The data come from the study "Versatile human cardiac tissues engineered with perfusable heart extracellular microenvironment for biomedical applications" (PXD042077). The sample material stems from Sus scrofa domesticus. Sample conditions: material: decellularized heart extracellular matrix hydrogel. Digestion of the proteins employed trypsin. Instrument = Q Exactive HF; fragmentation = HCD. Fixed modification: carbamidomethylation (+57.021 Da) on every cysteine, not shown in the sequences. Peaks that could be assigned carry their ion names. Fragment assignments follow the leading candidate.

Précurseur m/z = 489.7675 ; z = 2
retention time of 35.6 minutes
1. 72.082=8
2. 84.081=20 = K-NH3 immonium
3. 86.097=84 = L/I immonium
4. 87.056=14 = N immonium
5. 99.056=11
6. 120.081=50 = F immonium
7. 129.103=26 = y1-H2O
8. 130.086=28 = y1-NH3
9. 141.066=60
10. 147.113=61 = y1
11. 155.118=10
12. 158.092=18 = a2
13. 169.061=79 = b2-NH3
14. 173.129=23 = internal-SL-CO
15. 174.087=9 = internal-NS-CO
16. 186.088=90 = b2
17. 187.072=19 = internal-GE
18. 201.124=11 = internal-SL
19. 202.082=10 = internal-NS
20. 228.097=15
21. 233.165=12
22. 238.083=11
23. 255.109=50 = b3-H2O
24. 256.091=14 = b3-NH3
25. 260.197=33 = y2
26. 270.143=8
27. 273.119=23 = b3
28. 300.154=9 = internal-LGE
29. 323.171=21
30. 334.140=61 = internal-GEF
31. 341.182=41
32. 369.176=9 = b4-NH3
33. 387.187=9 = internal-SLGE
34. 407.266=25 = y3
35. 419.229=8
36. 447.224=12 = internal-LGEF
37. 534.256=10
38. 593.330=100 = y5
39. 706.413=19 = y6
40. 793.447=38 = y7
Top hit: ANSLGEFIK [99%]
PTMs: none; Theoretical neutral mass: 977.5182 Da; Share of listed intensity explained: 82%; Cleavages seen: 6 of 8; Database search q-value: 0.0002; Order not fixed by the main ion series: A1-N2, G5-E6